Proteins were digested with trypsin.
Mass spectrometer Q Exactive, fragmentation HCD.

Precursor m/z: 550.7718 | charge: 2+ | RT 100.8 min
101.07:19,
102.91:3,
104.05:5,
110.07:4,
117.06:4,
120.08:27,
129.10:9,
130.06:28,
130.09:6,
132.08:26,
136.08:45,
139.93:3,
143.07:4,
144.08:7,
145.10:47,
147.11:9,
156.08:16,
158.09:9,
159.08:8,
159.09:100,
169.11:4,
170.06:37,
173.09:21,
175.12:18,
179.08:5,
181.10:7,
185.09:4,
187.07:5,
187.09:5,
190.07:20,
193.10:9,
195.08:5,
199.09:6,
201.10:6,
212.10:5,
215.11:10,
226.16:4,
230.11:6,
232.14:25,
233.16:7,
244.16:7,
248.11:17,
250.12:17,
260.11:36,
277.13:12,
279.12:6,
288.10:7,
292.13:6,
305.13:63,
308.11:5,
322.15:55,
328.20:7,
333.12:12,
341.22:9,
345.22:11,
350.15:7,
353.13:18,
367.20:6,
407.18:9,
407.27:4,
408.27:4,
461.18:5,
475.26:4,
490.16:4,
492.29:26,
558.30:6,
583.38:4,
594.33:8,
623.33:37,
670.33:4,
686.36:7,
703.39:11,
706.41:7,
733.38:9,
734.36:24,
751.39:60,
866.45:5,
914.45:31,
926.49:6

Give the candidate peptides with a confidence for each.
{"WYQMFIGR": 0.99}

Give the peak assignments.
y1 at 175.12, y2 at 232.14, y3 at 345.22, y4 at 492.29, y5 at 623.33, y6 at 751.39, y7 at 914.45, b2 at 350.15, y1-17 at 158.09, y2-17 at 215.11, y3-17 at 328.20, y6-17 at 734.36, b3-17 at 461.18, a2 at 322.15, int. QM at 260.11, int. MF at 279.12, int. YQ at 292.13, int. QMF at 407.18, imm. Q at 101.07, imm. M at 104.05, imm. F at 120.08, imm. Y at 136.08, imm. W at 159.09

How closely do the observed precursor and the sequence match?
The error is +1.6 ppm, given a calculated m/z of 550.7709.

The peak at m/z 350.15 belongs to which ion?
The ion observed at m/z 350.15 is b2. It represents the first 2 residues (WY), charge 1+.

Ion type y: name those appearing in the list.
y1, y2, y3, y4, y5, y6 and y7.

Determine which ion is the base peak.
Ion: imm. W. m/z: 159.09. Corresponds to the immonium ion of tryptophan.